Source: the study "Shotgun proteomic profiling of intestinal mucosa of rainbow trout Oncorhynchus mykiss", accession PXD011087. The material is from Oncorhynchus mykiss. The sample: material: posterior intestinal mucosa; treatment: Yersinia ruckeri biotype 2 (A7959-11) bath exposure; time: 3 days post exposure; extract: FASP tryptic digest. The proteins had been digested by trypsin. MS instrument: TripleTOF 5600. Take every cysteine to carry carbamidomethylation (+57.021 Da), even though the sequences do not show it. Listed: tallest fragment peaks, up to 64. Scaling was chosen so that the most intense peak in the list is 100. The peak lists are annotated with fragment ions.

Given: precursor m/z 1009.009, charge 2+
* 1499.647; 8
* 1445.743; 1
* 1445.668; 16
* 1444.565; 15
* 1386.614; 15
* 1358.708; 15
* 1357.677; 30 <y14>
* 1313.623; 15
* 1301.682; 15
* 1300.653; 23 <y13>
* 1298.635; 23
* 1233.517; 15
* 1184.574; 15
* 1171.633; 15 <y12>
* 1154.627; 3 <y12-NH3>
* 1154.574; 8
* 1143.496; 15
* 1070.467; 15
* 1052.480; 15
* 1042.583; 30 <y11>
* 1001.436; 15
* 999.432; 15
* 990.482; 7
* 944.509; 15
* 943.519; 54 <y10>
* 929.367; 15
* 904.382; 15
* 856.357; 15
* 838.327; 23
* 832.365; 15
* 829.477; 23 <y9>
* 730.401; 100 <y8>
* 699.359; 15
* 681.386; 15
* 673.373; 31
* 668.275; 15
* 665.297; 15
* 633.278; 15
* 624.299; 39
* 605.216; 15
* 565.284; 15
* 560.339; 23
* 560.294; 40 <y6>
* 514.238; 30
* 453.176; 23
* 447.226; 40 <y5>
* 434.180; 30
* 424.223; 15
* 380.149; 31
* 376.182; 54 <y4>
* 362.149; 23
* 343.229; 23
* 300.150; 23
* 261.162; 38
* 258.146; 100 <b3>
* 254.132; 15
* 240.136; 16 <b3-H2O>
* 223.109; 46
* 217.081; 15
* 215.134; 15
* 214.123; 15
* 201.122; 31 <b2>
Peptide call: SLGLSDSGEEVNVGILADGGK [99%]
Molecular formula: C84H141N23O34; Monoisotopic mass: 2016.0011 Da; Bonds covered: 12 of 20; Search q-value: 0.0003; Source protein: Protein disulfide-isomerase (LOC110535409, A0A8C7NZW7); Residues: 483-503; Species: Oncorhynchus mykiss; Precursor neutral mass: 2016.003 Da